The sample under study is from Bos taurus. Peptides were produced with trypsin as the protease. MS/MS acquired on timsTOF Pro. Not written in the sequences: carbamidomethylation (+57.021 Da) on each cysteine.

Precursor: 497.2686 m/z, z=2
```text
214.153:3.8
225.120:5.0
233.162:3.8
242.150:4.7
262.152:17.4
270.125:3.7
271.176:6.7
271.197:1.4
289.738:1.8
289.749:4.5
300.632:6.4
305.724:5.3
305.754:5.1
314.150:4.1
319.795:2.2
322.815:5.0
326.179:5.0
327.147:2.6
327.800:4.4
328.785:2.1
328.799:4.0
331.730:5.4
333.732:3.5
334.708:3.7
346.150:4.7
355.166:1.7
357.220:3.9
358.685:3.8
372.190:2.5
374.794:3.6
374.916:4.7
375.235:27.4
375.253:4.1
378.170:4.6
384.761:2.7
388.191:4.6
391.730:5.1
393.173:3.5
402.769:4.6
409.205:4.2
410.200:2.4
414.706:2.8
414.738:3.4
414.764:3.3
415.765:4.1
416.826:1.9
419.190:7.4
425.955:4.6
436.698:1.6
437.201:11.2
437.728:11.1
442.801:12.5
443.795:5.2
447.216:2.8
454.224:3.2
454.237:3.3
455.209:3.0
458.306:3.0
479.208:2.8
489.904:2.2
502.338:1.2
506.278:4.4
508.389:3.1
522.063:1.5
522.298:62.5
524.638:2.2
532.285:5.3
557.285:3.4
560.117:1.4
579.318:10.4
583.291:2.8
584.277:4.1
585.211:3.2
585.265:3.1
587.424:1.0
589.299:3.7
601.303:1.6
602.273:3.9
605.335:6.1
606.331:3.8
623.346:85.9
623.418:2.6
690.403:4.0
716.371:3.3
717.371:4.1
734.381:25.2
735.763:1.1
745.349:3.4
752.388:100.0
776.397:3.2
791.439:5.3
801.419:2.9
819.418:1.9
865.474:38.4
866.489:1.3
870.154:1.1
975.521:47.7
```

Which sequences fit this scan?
{"QLETFLSR": "99%"}

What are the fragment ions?
752.388 is y6 | 623.346 is y5 | 522.298 is y4 | 865.474 is y7 | 375.235 is y3 | 734.381 is y6-H2O | 262.152 is y2 | 605.335 is y5-H2O | 225.120 is b2-NH3 | 242.150 is b2 | 357.220 is y3-H2O | 602.273 is b5-NH3 | 606.331 is y5-NH3 | 214.153 is a2 | 454.224 is b4-H2O | 455.209 is b4-NH3 | 801.419 is b7-H2O | 819.418 is b7 | 601.303 is b5-H2O